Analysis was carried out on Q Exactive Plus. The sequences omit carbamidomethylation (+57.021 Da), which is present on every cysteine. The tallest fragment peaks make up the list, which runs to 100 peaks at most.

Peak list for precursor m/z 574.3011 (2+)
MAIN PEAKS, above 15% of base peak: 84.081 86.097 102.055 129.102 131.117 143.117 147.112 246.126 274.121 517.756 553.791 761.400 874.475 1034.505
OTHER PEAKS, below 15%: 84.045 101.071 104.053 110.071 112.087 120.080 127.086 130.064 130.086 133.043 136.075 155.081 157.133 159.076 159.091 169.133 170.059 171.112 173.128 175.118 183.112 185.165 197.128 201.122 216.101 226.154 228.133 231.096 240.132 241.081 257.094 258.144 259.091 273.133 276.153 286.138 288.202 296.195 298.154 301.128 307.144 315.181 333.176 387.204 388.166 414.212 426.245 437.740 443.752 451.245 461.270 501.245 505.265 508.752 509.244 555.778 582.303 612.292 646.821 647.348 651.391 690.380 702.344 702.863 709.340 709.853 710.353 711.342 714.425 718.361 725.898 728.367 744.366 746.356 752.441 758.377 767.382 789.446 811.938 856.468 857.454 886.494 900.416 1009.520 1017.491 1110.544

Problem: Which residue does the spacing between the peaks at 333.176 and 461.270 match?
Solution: Gap: 128.094 | Match: lysine (K) | Residue mass: 128.095

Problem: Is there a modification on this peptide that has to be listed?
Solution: The answer is no.

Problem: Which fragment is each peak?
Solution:
84.045	imm(E-H2O)
84.081	imm(K-NH3)
86.097	imm(L/I)
102.055	imm(E)
129.102	y1-H2O
130.086	y1-NH3
133.043	imm(C(cam))
147.112	y1
159.091	imm(W)
228.133	internal-LN
246.126	a2
258.144	y2-H2O
273.133	internal-NW-CO
274.121	b2
276.153	y2
301.128	internal-NW
315.181	internal-WK
333.176	y3
387.204	b3
388.166	internal-CLN
414.212	internal-LNW
437.740	y7 2+
461.270	y4
501.245	b4
508.752	y8-H2O 2+
509.244	y8-NH3 2+
517.756	y8 2+
647.348	y5
744.366	y6-NH3
856.468	y7-H2O
857.454	y7-NH3
874.475	y7
1034.505	y8

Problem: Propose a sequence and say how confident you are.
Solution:
  LCLNWKGEK [99%]